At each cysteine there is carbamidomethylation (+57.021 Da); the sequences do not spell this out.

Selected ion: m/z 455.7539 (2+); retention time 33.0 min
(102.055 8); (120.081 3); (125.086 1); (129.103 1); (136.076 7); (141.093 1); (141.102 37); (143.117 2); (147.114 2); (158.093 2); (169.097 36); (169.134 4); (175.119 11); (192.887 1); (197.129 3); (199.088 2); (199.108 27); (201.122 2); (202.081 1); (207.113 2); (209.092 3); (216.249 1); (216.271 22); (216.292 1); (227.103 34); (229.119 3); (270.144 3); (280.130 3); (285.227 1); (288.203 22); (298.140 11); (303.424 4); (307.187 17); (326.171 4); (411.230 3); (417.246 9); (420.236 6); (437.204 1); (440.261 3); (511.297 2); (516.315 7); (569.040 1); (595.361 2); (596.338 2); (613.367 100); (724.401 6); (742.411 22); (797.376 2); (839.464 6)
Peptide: APEPVEIR (firm)
Error: +1.4 ppm
Bond coverage: 7 of 7
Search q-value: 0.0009
Source protein: Cadherin-17 (Cdh17, Q9R100)
Protein positions: 240-247
Measured neutral mass: 909.493 Da
Order not fixed by the main ion series: none
Fragment assignments:
- 102.055: E immonium
- 141.102: a2
- 158.093: y1-NH3
- 169.097: b2
- 169.134: internal PV-CO
- 175.119: y1
- 197.129: internal PV
- 199.108: internal PE-CO
- 201.122: internal VE-CO
- 209.092: internal PE-H2O
- 227.103: internal PE
- 229.119: internal VE
- 270.144: a3
- 280.130: b3-H2O
- 288.203: y2
- 298.140: b3
- 307.187: y5^2+
- 326.171: internal EPV
- 411.230: y7-H2O^2+
- 417.246: y3
- 420.236: y7^2+
- 516.315: y4
- 595.361: y5-H2O
- 596.338: y5-NH3
- 613.367: y5
- 724.401: y6-H2O
- 742.411: y6
- 839.464: y7

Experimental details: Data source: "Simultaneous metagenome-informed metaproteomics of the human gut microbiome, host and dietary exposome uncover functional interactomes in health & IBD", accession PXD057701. Species listed for the study: Homo sapiens and Mus musculus. The protease here was trypsin. Fragmented using HCD.